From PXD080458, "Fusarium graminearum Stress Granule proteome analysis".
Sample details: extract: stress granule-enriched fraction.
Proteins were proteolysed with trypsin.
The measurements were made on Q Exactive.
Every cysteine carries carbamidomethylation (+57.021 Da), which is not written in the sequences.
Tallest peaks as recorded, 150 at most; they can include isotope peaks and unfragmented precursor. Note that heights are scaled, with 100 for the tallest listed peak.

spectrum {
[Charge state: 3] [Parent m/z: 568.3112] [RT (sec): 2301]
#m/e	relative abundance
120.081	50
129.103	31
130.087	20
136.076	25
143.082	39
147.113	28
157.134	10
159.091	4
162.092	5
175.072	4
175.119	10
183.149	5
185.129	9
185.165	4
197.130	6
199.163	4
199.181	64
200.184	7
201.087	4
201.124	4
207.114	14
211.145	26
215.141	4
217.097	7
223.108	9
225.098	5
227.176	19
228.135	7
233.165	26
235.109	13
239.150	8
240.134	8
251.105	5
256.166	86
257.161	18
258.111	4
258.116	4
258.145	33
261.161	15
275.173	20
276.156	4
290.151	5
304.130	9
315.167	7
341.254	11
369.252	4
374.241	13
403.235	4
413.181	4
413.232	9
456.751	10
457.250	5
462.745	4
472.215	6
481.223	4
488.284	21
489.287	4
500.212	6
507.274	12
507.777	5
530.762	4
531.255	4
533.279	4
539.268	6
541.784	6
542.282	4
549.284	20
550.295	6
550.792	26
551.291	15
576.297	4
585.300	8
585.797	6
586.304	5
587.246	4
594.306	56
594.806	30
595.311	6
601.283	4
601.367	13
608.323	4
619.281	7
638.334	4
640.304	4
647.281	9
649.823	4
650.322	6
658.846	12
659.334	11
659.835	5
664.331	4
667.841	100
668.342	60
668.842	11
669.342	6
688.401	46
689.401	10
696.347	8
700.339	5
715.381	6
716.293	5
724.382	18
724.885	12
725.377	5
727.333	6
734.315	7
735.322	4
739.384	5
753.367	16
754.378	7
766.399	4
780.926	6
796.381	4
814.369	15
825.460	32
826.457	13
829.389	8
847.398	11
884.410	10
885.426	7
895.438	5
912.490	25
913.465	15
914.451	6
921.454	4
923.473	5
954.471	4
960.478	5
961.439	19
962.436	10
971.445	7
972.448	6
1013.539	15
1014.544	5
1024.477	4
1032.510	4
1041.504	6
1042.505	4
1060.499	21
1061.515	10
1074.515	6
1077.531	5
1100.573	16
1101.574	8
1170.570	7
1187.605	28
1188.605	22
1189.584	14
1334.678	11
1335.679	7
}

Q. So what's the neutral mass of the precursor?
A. Take the m/z, subtract 1.00728, multiply what remains by 3, and you get 1701.912 Da.

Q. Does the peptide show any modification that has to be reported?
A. Modifications to report: none.

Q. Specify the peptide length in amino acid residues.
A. 16 residues long.

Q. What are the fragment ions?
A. 120.081 imm F, 129.103 y1-H2O, 130.087 y1-NH3, 143.082 b2, 147.113 y1, 157.134 internal AL-CO, 175.072 internal SS, 185.129 internal AL, 199.181 internal LI-CO, 200.184 internal LI-CO 13C, 201.124 internal SI, 207.114 internal FS-CO, 217.097 internal FS-H2O, 225.098 internal SH, 227.176 internal LI, 228.135 internal IN, 233.165 internal IF-CO, 235.109 internal FS, 256.166 b3, 257.161 y2-H2O, 258.145 y2-NH3, 261.161 internal IF, 275.173 y2, 315.167 internal SIN, 341.254 a4, 369.252 b4, 374.241 y3, 413.181 internal STSH, 413.232 y7 2+, 456.751 y8 2+, 457.250 y8 2+ 13C, 488.284 y4, 489.287 y4 13C, 507.274 y9 2+, 507.777 y9 2+ 13C, 541.784 y10-H2O 2+, 542.282 y10-H2O 2+ 13C, 550.792 y10 2+, 551.291 y10 2+ 13C, 585.300 y11-H2O 2+, 585.797 y11-H2O 2+ 13C, 586.304 y11-H2O 2+ 13C2, 594.306 y11 2+, 594.806 y11 2+ 13C, 595.311 y11 2+ 13C2, 601.367 y5, 608.323 b12 2+, 659.334 y12-NH3 2+, 659.835 y12-NH3 2+ 13C, 667.841 y12 2+, 668.342 y12 2+ 13C, 668.842 y12 2+ 13C2, 669.342 y12 2+ 13C3, 688.401 y6, 689.401 y6 13C, 715.381 y13-H2O 2+, 724.382 y13 2+, 724.885 y13 2+ 13C, 780.926 y14 2+, 825.460 y7, 826.457 y7 13C, 912.490 y8, 1013.539 y9, 1014.544 y9 13C, 1100.573 y10, 1101.574 y10 13C, 1170.570 y11-NH3, 1187.605 y11, 1188.605 y11 13C, 1334.678 y12, 1335.679 y12 13C

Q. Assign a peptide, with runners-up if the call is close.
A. AALIFSSTSHSINVQK (confidence 99%)

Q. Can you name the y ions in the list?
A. y1, y2, y3, y4, y5, y6, y7, y8, y9, y10, y11, y12, y13 and y14.

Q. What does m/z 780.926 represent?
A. m/z: 780.926 | Ion: y14 2+ | Description: the last 14 residues (LIFSSTSHSINVQK), charge 2+